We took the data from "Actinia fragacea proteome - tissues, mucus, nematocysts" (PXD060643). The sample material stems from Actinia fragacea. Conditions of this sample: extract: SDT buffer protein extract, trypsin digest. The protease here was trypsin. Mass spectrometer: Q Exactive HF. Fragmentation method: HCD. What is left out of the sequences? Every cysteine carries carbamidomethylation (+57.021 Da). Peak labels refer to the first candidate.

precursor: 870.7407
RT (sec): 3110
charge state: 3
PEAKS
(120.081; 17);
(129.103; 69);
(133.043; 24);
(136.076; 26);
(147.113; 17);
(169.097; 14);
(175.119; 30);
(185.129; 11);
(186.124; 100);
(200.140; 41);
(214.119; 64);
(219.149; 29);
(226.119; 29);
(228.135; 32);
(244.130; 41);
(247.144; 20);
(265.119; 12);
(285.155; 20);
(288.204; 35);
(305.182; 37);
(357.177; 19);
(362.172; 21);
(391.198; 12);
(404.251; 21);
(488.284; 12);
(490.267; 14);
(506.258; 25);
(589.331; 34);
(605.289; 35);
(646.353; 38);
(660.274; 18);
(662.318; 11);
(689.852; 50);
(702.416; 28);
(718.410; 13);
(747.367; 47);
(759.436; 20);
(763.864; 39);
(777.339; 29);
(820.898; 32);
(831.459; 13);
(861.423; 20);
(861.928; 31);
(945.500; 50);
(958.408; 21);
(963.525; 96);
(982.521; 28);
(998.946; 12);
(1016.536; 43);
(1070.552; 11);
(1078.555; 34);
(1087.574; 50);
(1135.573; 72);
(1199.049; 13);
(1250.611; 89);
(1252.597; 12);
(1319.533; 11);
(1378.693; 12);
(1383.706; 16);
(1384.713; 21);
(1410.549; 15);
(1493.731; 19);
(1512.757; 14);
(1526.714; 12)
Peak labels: 147.113 (y1) | 305.182 (y3) | 404.251 (y4) | 589.331 (y6) | 702.416 (y7) | 831.459 (y8) | 945.500 (y9) | 1016.536 (y10) | 1087.574 (y11) | 1199.049 (y22(2+)) | 214.119 (b2) | 285.155 (b3) | 958.408 (b9) | 1410.549 (b12) | 129.103 (y1-18) | 200.140 (y2-18) | 1070.552 (y11-17) | 186.124 (a2) | 357.177 (internal NEL) | 133.043 (imm. C(cam)) | 136.076 (imm. Y)
Candidates, best first:
1. NVADEDKGEYECIAANELGQVSAK (confident, 99%)
PTMs: only the fixed ones | Molecular formula: C108H172N30O43S | Calculated mass: 2609.1915 Da | Error: +3.3 ppm | Matched intensity: 38% | Bond coverage: 13 of 23 | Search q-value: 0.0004 | Source protein: Deleted in malignant brain tumors 1 protein-like (LOC116299620, A0A6P8IDD0) | Location: 1652-1675 | Observed mass: 2609.200 Da | Residues the ladder does not order: N1-V2, D4-E9, Y10-C12, G19-Q20, S22-A23